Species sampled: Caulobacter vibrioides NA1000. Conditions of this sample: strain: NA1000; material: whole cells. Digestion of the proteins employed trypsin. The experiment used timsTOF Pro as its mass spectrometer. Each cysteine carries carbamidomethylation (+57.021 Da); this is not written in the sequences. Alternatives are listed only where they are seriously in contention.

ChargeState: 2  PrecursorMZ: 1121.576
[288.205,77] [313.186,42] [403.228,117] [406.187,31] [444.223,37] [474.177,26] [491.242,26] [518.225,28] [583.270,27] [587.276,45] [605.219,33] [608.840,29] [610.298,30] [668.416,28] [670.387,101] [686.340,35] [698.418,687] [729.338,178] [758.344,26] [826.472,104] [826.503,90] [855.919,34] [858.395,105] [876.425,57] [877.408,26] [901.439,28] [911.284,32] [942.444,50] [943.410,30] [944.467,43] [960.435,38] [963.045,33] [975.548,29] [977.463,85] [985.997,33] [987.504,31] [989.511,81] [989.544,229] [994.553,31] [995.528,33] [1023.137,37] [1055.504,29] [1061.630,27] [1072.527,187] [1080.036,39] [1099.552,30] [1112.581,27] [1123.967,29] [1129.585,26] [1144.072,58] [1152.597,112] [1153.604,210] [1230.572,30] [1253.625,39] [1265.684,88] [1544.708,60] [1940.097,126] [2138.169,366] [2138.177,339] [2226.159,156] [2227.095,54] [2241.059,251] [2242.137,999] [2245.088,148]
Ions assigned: 288.21 y2, 403.23 y3, 698.42 y6, 826.47 y7, 989.54 y8, 1152.60 y9, 1265.68 y10, 729.34 b7, 876.43 b8, 977.46 b9, 1253.63 b11, 1544.71 b13, 583.27 b6-NH3, 858.40 b8-H2O, 960.44 b9-NH3, 1072.53 b10-H2O, 1112.58 parent-H2O++, 2242.14 parent
Candidate peptides:
1) AALTENEFTLYYQPVVDIR | 0.99
Molecular formula: C103H156N24O32
Share of listed intensity explained: 51%
Backbone bonds with an ion: 9 of 18
From protein: PAS-family GGDEF/EAL protein (CCNA_00692, A0A0H3C5D0)
Protein positions: 451-469
Organism: Caulobacter vibrioides
Precursor neutral mass: 2241.137 Da
Stretches of unproven order: A1-E7, P14-V16, I18-R19